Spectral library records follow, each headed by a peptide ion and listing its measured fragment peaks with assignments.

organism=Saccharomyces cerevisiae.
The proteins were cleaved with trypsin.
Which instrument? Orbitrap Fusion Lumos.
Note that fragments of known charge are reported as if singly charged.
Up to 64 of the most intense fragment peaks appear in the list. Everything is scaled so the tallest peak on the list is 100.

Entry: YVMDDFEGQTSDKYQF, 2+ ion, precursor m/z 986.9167
mz 231.1141 intens 6,
mz 235.1081 intens 5 <int DF-CO>,
mz 235.1443 intens 100 <a2+>,
mz 244.1296 intens 7 <int DK>,
mz 247.0750 intens 6 <int MD>,
mz 263.1030 intens 4 <int DF>,
mz 263.1393 intens 54 <b2+>,
mz 276.1348 intens 15 <y2-H2O+>,
mz 277.1186 intens 18 <y2-NH3+>,
mz 292.1296 intens 10 <int YQ>,
mz 294.1451 intens 6 <y2+>,
mz 362.1027 intens 25 <int MDD>,
mz 378.1307 intens 5 <int DDF>,
mz 392.1461 intens 5 <int DFE>,
mz 432.2103 intens 6 <int TSDK>,
mz 440.1818 intens 5 <y3-NH3+>,
mz 481.1753 intens 9,
mz 507.1736 intens 5 <int DDFE>,
mz 516.2885 intens 6,
mz 576.3113 intens 9,
mz 585.3045 intens 13 <y4+>,
mz 595.2758 intens 9,
mz 615.3577 intens 16,
mz 617.2898 intens 4,
mz 624.2340 intens 5 <b5+>,
mz 638.2151 intens 6,
mz 700.3326 intens 5 <y5+>,
mz 723.3333 intens 7,
mz 730.3853 intens 10,
mz 780.3541 intens 13,
mz 787.3639 intens 10 <y6+>,
mz 877.4551 intens 8,
mz 878.4574 intens 8,
mz 888.4114 intens 18 <y7+>,
mz 891.3871 intens 8,
mz 908.4153 intens 7,
mz 909.4041 intens 11,
mz 948.4900 intens 9,
mz 949.4939 intens 12,
mz 978.0038 intens 6,
mz 1037.4540 intens 14,
mz 1049.5391 intens 40,
mz 1056.4688 intens 16 <y9-NH3+>,
mz 1073.4918 intens 34 <y9+>,
mz 1120.5759 intens 40,
mz 1184.5197 intens 12 <y10-H2O+>,
mz 1202.5334 intens 17 <y10+>,
mz 1260.6547 intens 14,
mz 1267.6469 intens 19,
mz 1286.5220 intens 5,
mz 1349.6038 intens 15 <y11+>,
mz 1355.6823 intens 19,
mz 1399.5557 intens 8,
mz 1414.5768 intens 8,
mz 1417.5667 intens 11,
mz 1434.5858 intens 4,
mz 1464.6329 intens 11 <y12+>,
mz 1470.7103 intens 17,
mz 1545.6199 intens 11,
mz 1571.7577 intens 5,
mz 1579.6581 intens 19 <y13+>,
mz 1679.6996 intens 8 <b14+>,
mz 1710.6986 intens 25 <y14+>,
mz 1972.9714 intens 12
Match confidence: high

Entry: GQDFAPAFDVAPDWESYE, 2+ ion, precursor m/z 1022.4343
mz 186.0876 intens 20 <b2+>,
mz 212.1030 intens 9,
mz 213.0871 intens 27,
mz 223.1079 intens 55,
mz 226.0826 intens 8,
mz 235.1082 intens 19,
mz 240.1340 intens 8 <int APA>,
mz 244.0930 intens 13,
mz 251.1028 intens 27,
mz 257.1244 intens 10,
mz 263.1029 intens 23,
mz 284.0878 intens 17 <b3-NH3+>,
mz 301.1141 intens 46 <b3+>,
mz 303.1011 intens 17,
mz 311.1240 intens 41 <y2+>,
mz 316.1295 intens 22,
mz 316.1670 intens 21 <int FAP>,
mz 317.1865 intens 29,
mz 327.1310 intens 9,
mz 334.1397 intens 27 <int DFA>,
mz 371.1728 intens 11,
mz 372.1520 intens 14,
mz 391.1627 intens 10 <int QDF>,
mz 398.1581 intens 8 <y3+>,
mz 399.1669 intens 45 <int PDW>,
mz 403.1630 intens 17 <int WES>,
mz 430.2309 intens 31,
mz 430.2706 intens 37,
mz 431.1931 intens 84 <int DFAP>,
mz 442.2081 intens 12,
mz 445.1739 intens 8,
mz 474.1991 intens 22,
mz 491.2238 intens 12 <a5+>,
mz 500.2125 intens 30,
mz 502.1934 intens 10 <b5-NH3+>,
mz 502.2298 intens 8,
mz 502.2677 intens 16,
mz 519.2210 intens 25 <b5+>,
mz 528.2098 intens 85 <int PDWE>,
mz 530.2621 intens 26 <int PAFDV>,
mz 573.3037 intens 15,
mz 597.2326 intens 18,
mz 599.2476 intens 23 <b6-NH3+>,
mz 601.2986 intens 35 <int PAFDVA>,
mz 615.2414 intens 34 <int PDWES>,
mz 687.3114 intens 12 <b7+>,
mz 713.2811 intens 12 <y5+>,
mz 750.3089 intens 20,
mz 760.2957 intens 17,
mz 778.3038 intens 18 <int PDWESY>,
mz 813.3700 intens 9,
mz 821.3477 intens 10,
mz 826.5792 intens 8,
mz 834.3774 intens 11 <b8+>,
mz 849.3438 intens 8,
mz 907.3470 intens 13 <y7-H2O+>,
mz 925.3594 intens 100 <y7+>,
mz 955.5409 intens 8,
mz 996.3991 intens 61 <y8+>,
mz 1003.4647 intens 8,
mz 1048.4708 intens 11 <b10+>,
mz 1119.5092 intens 8 <b11+>,
mz 1128.5042 intens 9,
mz 1525.6534 intens 23 <y13+>
Match confidence: high

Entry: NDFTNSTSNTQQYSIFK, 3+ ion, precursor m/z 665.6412
mz 184.0715 intens 14,
mz 202.0823 intens 25 <a2+>,
mz 203.1210 intens 13,
mz 209.1035 intens 13,
mz 216.0981 intens 15,
mz 230.0772 intens 40 <b2+>,
mz 247.1078 intens 13,
mz 251.1503 intens 29,
mz 294.1817 intens 45 <y2+>,
mz 303.2032 intens 20,
mz 314.1173 intens 39,
mz 377.1462 intens 31 <b3+>,
mz 385.1912 intens 19,
mz 404.2512 intens 53,
mz 413.1857 intens 21,
mz 432.2454 intens 33,
mz 436.2312 intens 16,
mz 494.2980 intens 37 <y4+>,
mz 517.3354 intens 41,
mz 657.3622 intens 52 <y5+>,
mz 663.3292 intens 17,
mz 671.3743 intens 14,
mz 703.4150 intens 26,
mz 716.3941 intens 14,
mz 734.3615 intens 16,
mz 768.3982 intens 17 <y6-NH3+>,
mz 785.4200 intens 57 <y6+>,
mz 792.3889 intens 19,
mz 834.4348 intens 17,
mz 847.4349 intens 19,
mz 849.4110 intens 16,
mz 896.4519 intens 34 <y7-NH3+>,
mz 913.4779 intens 39 <y7+>,
mz 931.5001 intens 59,
mz 961.4918 intens 25,
mz 1014.5269 intens 31 <y8+>,
mz 1060.5436 intens 44,
mz 1062.5417 intens 19,
mz 1089.5571 intens 22,
mz 1111.5471 intens 17 <y9-NH3+>,
mz 1128.5710 intens 21 <y9+>,
mz 1171.5775 intens 25,
mz 1188.6024 intens 43,
mz 1198.5802 intens 39 <y10-NH3+>,
mz 1215.6010 intens 26 <y10+>,
mz 1259.6407 intens 50,
mz 1396.6987 intens 24,
mz 1593.7611 intens 18,
mz 1611.7913 intens 28,
mz 1664.8007 intens 19,
mz 1682.8274 intens 47,
mz 1695.8123 intens 51,
mz 1712.8129 intens 21,
mz 1751.8647 intens 13,
mz 1909.9540 intens 34,
mz 1940.9073 intens 33,
mz 1962.9672 intens 25,
mz 1980.9938 intens 81,
mz 1993.0430 intens 40,
mz 2100.0312 intens 38,
mz 2118.0518 intens 100,
mz 2213.1133 intens 20,
mz 2231.1321 intens 31,
mz 2461.2444 intens 23
Match confidence: high

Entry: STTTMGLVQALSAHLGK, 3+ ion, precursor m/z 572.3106
mz 185.0920 intens 12,
mz 187.1442 intens 11,
mz 189.0870 intens 26 <b2+>,
mz 199.1806 intens 21,
mz 204.1343 intens 13 <y2+>,
mz 215.1390 intens 24,
mz 216.0980 intens 28,
mz 227.1756 intens 15,
mz 228.1345 intens 14 <int VQ>,
mz 235.1078 intens 21,
mz 243.1340 intens 17,
mz 244.0930 intens 17,
mz 272.1245 intens 17 <b3-H2O+>,
mz 302.1536 intens 13 <int MGL>,
mz 309.1199 intens 26,
mz 310.2135 intens 12,
mz 312.1561 intens 15,
mz 317.2189 intens 17 <y3+>,
mz 327.1304 intens 79,
mz 329.1829 intens 14,
mz 330.1859 intens 17,
mz 345.1408 intens 31,
mz 346.1437 intens 33,
mz 357.1780 intens 29,
mz 395.2120 intens 11,
mz 396.1980 intens 11,
mz 413.2231 intens 13,
mz 414.2025 intens 25,
mz 423.2070 intens 11,
mz 431.2335 intens 11,
mz 440.2151 intens 17,
mz 441.2180 intens 60,
mz 454.2775 intens 15 <y4+>,
mz 459.2283 intens 44,
mz 509.2807 intens 11,
mz 525.3150 intens 13 <y5+>,
mz 526.3075 intens 14,
mz 527.2922 intens 20,
mz 540.2745 intens 11,
mz 544.3185 intens 17,
mz 554.3016 intens 28,
mz 555.2847 intens 15,
mz 593.3403 intens 14,
mz 597.3546 intens 14 <y12++>,
mz 605.3268 intens 19,
mz 612.3479 intens 82 <y6+>,
mz 656.3091 intens 38,
mz 676.3443 intens 14,
mz 704.3895 intens 17 <y14-H2O++>,
mz 725.4327 intens 58 <y7+>,
mz 755.3768 intens 14,
mz 796.4697 intens 100 <y8+>,
mz 826.4484 intens 22,
mz 906.5198 intens 10 <y9-H2O+>,
mz 907.5038 intens 45 <y9-NH3+>,
mz 917.4866 intens 17,
mz 924.5293 intens 82 <y9+>,
mz 939.5335 intens 11,
mz 1023.5972 intens 53 <y10+>,
mz 1028.4437 intens 23,
mz 1193.7037 intens 26 <y12+>,
mz 1324.7434 intens 34 <y13+>,
mz 1425.7935 intens 18 <y14+>,
mz 1526.8397 intens 21 <y15+>
Match confidence: high